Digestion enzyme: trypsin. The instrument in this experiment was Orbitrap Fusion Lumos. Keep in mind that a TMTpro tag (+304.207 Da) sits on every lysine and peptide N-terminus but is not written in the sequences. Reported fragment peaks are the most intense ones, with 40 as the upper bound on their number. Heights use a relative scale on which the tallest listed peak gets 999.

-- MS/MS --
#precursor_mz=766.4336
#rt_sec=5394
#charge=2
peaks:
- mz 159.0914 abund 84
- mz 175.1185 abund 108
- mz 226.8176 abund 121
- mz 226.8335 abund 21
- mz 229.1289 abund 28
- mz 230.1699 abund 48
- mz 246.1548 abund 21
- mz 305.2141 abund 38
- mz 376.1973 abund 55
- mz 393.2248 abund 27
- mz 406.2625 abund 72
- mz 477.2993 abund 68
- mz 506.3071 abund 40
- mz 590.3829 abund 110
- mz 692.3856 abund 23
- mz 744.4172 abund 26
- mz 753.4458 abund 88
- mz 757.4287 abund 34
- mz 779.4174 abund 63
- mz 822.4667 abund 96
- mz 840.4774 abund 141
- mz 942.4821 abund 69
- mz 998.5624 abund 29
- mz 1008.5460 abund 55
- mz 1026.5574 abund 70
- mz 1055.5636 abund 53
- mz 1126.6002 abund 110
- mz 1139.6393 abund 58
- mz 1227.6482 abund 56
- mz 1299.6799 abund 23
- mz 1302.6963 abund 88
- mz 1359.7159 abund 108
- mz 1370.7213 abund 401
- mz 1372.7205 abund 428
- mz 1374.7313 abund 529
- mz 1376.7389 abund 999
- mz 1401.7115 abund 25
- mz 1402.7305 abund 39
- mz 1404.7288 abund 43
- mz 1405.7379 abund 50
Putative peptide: TALYSWLFAR (high)
Theoretical neutral mass: 1530.8519 Da
Mass error: +0.5 ppm
Share of listed intensity explained: 34%
Interpreted peaks: {"159.0914": "W immonium", "175.1185": "y1", "229.1289": "y2-NH3", "246.1548": "y2", "305.2141": "intact tag", "376.1973": "y3-NH3", "393.2248": "y3", "406.2625": "b1", "477.2993": "b2", "506.3071": "y4", "590.3829": "b3", "692.3856": "y5", "753.4458": "b4", "757.4287": "prec-H2O^2+", "779.4174": "y6", "822.4667": "b5-H2O", "840.4774": "b5", "942.4821": "y7", "998.5624": "a6", "1008.5460": "b6-H2O", "1026.5574": "b6", "1055.5636": "y8", "1126.6002": "y9", "1139.6393": "b7"}